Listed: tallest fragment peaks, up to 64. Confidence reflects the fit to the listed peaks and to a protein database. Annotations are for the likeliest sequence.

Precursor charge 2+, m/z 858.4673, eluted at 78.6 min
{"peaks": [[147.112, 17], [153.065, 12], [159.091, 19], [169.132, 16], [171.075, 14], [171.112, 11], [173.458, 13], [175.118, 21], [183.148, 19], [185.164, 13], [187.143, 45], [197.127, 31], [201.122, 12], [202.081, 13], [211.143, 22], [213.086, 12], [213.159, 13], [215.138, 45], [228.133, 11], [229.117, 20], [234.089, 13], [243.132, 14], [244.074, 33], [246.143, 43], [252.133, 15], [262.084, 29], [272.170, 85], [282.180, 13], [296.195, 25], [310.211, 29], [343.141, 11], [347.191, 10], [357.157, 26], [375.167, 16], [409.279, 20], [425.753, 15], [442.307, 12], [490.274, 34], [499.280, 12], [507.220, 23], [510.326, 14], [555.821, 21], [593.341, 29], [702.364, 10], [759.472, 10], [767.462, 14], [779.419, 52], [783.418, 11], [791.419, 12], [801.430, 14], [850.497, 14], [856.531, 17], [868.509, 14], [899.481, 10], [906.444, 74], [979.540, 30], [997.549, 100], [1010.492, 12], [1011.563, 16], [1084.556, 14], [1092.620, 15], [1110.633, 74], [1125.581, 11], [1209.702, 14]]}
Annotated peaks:
a2+ 169.13
b2+ 197.13
y2-H2O+ 228.13
y2-NH3+ 229.12
y2+ 246.14
b3+ 296.20
int. PVI 310.21
y3+ 347.19
int. C[Carbamidomethyl]TL-H2O 357.16
int. C[Carbamidomethyl]TL 375.17
b4+ 409.28
y4+ 507.22
b5+ 510.33
b8+ 767.46
b9-H2O+ 850.50
b9+ 868.51
b10-H2O+ 979.54
b10+ 997.55
b11-H2O+ 1092.62
b11+ 1110.63
b12+ 1209.70
Leading candidate: VPVITGSLTELVC[Carbamidomethyl]TLN 98%
Modifications: carbamidomethylation on C13
Elemental formula: C75H130N18O25S
Mass error: +1.5 ppm
Intensity explained: 38%
Bond coverage: 11 of 15
Neutral mass: 1714.920 Da
Cleavage: one end was not made by the enzyme

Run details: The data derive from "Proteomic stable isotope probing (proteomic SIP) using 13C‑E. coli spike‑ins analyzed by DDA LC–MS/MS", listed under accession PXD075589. Experimental condition: organism: mouse gut microbiome with Escherichia coli spike-in; material: feces peptides spiked with E. coli peptides; treatment: 13C-labeled E. coli peptide spike-in; dose: 50 atom% 13C. For digestion, trypsin was used. Spectra were acquired by HCD fragmentation; the instrument was Orbitrap Fusion.